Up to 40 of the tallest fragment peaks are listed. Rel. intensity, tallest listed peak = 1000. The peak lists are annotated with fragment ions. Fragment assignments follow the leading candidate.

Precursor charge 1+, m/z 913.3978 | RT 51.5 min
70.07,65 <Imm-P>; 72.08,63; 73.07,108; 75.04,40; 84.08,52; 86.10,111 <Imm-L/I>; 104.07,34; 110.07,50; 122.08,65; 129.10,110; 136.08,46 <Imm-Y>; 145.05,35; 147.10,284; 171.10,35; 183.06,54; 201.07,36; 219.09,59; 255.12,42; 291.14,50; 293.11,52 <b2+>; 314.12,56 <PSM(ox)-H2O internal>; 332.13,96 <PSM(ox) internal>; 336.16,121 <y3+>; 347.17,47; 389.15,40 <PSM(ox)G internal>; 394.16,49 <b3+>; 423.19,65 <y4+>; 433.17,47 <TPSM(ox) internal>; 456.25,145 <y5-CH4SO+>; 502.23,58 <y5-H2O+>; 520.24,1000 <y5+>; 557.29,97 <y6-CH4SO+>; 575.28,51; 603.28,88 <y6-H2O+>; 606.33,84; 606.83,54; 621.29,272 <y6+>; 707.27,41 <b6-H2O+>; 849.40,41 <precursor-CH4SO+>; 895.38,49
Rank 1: YETPSM(ox)GL
Estimated probability: 0.99
Lower-ranked matches: n/a
Mods: oxidation on M6; Molecular formula: C39H60N8O15S; Calculated monoisotopic mass: 912.3899 Da; Mass error: +0.7 ppm; Intensity explained: 64%; From protein: Eukaryotic translation initiation factor 3 subunit B (EIF3B, P55884); Protein's organism: Homo sapiens; Precursor neutral mass: 912.391 Da; Order not fixed by the main ion series: Y1-E2, M6-L8

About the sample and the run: The sample under study is from Homo sapiens. Sample details: strain: HMy2.C1R transfected with HLA-B*40:02; material: B lymphoblastoid cells; extract: HLA class I-bound peptides (W6/32 immunoaffinity, acid elution). These are peptides measured without any protease digest. Fragmentation was carried out by HCD, with Q Exactive as the instrument.